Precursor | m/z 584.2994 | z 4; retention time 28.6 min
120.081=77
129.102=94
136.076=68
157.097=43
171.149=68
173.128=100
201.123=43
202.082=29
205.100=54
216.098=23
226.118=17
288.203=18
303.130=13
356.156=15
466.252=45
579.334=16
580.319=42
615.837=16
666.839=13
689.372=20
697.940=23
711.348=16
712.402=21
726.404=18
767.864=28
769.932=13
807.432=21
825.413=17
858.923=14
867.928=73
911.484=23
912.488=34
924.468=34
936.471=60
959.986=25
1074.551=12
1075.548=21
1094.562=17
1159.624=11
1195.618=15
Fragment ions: y5 at 711.348, y9 at 1094.562, y10 at 1195.618, y11++ at 666.839, y13++ at 767.864, y15++ at 867.928, y16++ at 924.468, y17++ at 959.986, b2 at 201.123, y1-H2O at 129.102, y15-H2O++ at 858.923, a2 at 173.128, SNT internal at 303.130, F immonium at 120.081
Shortlist:
* ISNTAISISDHTALAQFC(cam)KEK	90%
Calculated mass: 2333.1685 Da
Explained intensity: 43%
Source protein: Trifunctional purine biosynthetic protein adenosine-3 (GART, P22102)
Position in protein: 45-65
Protein's organism: Homo sapiens
Precursor neutral mass: 2333.168 Da
Order taken from the database: I1-S2, N3-T4, S7-I8, S9-D10, A13-Q16, F17-K21

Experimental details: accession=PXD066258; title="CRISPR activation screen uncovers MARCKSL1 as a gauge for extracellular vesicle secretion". organism=Homo sapiens. The study asks how cells balance plasma membrane budding and late endosome fusion in extracellular vesicle release, following up a CRISPRa screen that identified MARCKSL1 as a regulator of CD63 surface display. These runs are gel bands from TurboID proximity biotinylation pull-downs used to find MARCKSL1 interaction partners in human cells. Proteins were proteolysed with trypsin. Precursor fragmentation: HCD.